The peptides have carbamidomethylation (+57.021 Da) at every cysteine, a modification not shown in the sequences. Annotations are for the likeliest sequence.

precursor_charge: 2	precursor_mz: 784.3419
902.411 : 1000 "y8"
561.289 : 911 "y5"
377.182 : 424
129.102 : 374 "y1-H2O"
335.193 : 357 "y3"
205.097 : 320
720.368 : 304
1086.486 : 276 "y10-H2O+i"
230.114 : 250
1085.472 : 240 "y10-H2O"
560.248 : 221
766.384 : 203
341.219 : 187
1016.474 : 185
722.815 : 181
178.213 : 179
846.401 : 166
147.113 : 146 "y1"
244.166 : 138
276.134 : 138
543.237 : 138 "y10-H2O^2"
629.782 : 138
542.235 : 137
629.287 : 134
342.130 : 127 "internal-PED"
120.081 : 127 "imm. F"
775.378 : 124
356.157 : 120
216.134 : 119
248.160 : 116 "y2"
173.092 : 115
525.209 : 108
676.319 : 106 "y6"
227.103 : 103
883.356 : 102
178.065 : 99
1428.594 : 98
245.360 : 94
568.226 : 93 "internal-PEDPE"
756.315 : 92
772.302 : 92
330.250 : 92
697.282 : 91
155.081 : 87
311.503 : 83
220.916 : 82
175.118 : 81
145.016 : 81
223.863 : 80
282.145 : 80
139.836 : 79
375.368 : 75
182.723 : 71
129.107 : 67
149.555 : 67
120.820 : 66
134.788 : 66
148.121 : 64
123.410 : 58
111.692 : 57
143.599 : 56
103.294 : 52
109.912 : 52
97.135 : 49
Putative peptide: [Acetyl]-FGAM[Oxidation]SNPEDPESTK
P(correct): 0.90
Modifications: acetylation on the N-terminus and oxidation on M4
Elemental formula: C65H98N16O27S
Theoretical neutral mass: 1566.6508 Da
Error: +11.8 ppm
Share of listed intensity explained: 39%
Bonds covered: 6 of 13
Stretches of unproven order: F1-N6, P7-E8, P10-E11

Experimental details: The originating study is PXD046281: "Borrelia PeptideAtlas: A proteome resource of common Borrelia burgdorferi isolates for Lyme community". Derived from Borreliella burgdorferi. Sample conditions: run type: fraction series; strain: B31-5A4; extract: total proteome, high pH reversed-phase fractionation; fraction: fraction 6.